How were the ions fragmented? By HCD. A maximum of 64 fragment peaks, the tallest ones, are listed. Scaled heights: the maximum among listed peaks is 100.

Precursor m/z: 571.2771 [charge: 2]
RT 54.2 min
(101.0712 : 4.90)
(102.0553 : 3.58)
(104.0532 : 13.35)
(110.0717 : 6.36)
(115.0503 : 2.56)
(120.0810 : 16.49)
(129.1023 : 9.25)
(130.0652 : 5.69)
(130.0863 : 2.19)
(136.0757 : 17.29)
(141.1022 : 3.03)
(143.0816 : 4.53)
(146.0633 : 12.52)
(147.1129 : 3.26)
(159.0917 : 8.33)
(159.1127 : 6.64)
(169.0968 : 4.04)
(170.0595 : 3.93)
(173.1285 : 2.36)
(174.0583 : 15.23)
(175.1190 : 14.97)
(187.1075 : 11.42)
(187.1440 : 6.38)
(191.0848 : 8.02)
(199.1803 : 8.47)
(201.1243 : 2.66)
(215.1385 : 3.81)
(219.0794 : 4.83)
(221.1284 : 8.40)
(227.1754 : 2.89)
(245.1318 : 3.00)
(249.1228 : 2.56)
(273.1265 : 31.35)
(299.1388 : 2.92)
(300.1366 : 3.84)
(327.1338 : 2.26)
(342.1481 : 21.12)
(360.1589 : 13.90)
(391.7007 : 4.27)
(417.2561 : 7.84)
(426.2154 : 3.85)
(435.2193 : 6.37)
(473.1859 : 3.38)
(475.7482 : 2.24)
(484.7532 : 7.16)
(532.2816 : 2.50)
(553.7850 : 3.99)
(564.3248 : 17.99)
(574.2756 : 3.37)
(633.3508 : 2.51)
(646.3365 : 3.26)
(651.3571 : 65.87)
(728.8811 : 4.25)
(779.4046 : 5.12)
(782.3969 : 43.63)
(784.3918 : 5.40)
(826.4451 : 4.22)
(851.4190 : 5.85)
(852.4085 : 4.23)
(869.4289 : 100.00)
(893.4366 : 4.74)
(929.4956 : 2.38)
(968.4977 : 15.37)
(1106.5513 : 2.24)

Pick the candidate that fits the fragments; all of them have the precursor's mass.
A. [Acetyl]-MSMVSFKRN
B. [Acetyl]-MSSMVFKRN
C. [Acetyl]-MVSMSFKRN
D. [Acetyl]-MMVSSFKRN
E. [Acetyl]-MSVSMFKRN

It's C: [Acetyl]-MVSMSFKRN. b and y ion matches: 6 for A, 5 for B, 12 for C, 6 for D and 8 for E.

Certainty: 0.99
Matched peaks:
869.43  y7
651.36  y5
782.40  y6
273.13  b2
342.15  b3-H2O
564.32  y4
120.08  imm. F
968.50  y8
174.06  b1
360.16  b3
104.05  imm. M
146.06  a1
187.11  internal VS
191.08  internal SM-CO
417.26  y3
484.75  y8++
159.11  internal VS-CO
435.22  y7++
851.42  y7-H2O
219.08  internal SM
391.70  y6++
852.41  y7-NH3
169.10  internal VS-H2O
426.22  y7-H2O++
473.19  b4-H2O
245.13  a2
115.05  y1-H2O
633.35  y5-H2O
475.75  y8-H2O++